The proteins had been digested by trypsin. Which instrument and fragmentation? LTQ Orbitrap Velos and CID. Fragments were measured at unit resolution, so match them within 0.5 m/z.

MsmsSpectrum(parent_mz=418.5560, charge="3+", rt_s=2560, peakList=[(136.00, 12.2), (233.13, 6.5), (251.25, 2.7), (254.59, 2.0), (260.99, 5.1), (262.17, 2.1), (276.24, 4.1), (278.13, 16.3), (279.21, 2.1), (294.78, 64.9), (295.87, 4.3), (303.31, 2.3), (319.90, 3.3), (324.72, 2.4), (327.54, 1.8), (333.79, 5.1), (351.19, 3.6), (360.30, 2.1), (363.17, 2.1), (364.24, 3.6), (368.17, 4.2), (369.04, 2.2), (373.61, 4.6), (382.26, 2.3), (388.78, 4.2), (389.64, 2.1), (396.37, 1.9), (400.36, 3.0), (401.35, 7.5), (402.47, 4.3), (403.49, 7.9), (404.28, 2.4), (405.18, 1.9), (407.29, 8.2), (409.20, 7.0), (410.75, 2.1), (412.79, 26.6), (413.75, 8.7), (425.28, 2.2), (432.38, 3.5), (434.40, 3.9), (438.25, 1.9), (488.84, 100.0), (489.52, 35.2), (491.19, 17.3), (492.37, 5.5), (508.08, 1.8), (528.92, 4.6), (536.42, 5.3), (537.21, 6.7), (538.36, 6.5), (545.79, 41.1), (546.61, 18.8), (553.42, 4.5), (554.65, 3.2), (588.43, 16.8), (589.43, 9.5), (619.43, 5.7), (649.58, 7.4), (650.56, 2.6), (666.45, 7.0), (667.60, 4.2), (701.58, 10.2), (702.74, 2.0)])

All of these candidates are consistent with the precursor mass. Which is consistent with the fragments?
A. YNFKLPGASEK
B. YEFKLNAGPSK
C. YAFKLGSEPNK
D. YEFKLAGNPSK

A
Count the b and y ions that match: 19 for A, 3 for B, 4 for C and 5 for D.

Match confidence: 99%
Peaks accounted for:
m/z 136.00: imm. Y
m/z 276.24: y2
m/z 278.13: b2
m/z 294.78: y6²⁺
m/z 363.17: y3
m/z 407.29: b3-H2O
m/z 412.79: p-H2O³⁺
m/z 425.28: b3
m/z 434.40: y4
m/z 488.84: y9²⁺
m/z 491.19: y5
m/z 492.37: y5 isotope
m/z 545.79: y10²⁺
m/z 553.42: b4
m/z 588.43: y6
m/z 666.45: b5
m/z 701.58: y7
m/z 702.74: y7 isotope